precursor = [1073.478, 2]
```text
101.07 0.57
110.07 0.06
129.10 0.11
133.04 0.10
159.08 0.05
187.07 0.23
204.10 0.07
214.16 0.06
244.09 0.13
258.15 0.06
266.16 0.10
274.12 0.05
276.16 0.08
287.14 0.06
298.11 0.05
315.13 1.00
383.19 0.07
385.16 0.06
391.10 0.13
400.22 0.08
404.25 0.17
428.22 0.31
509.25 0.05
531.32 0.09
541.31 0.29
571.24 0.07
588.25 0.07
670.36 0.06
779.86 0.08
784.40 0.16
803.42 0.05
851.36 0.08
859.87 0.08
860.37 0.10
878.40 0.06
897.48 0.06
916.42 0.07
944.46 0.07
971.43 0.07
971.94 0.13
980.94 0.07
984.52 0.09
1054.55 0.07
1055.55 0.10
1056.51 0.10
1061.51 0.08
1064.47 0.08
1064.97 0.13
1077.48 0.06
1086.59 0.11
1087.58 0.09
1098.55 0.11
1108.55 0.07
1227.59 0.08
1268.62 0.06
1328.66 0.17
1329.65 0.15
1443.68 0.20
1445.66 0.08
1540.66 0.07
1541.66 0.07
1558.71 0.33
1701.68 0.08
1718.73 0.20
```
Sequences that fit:
* ADQLC(cam)N(deam)DTENSLNEHKEK (confident)
Monoisotopic mass: 2144.9280 Da
Matched intensity: 76%
Backbone bonds with an ion: 14 of 17
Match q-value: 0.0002
From protein: Heat shock protein SSC1, mitochondrial (SSC1, P83784)
Residues: 563-580
Taxon: Candida albicans
Order taken from the database: A1-D2, T8-E9, E17-K18
Fragment assignments: Q immonium = 101.07, H immonium = 110.07, y1-H2O = 129.10, C(cam) immonium = 133.04, a2 = 159.08, b2 = 187.07, int. DQ = 244.09, y2-H2O = 258.15, int. HK = 266.16, int. LC(cam) = 274.12, y2 = 276.16, a3 = 287.14, b3-NH3 = 298.11, b3 = 315.13, int. C(cam)N(deam)D = 391.10, a4 = 400.22, y3 = 404.25, b4 = 428.22, int. NEHK = 509.25, y4 = 541.31, b5 = 588.25, y5 = 670.36, y13^2 = 779.86, y6 = 784.40, y14-NH3^2 = 851.36, y14^2 = 859.87, y14^2 M+1 = 860.37, y7 = 897.48, y15^2 = 916.42, y16-H2O^2 = 971.43, y16-NH3^2 = 971.94, y8 = 984.52, p-H2O^2 = 1064.47, p-NH3^2 = 1064.97, y9 = 1098.55, y11 = 1328.66, y12 = 1443.68, y13 = 1558.71, y14 = 1718.73

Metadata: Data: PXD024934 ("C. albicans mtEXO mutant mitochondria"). The origin of the sample is Candida albicans. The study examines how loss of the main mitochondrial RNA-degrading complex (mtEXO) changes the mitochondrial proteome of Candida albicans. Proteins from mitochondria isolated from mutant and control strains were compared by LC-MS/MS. The sample: material: isolated mitochondria; extract: FASP trypsin digest. The digest was prepared with trypsin. Note that the data were acquired on LTQ Orbitrap Elite with HCD fragmentation.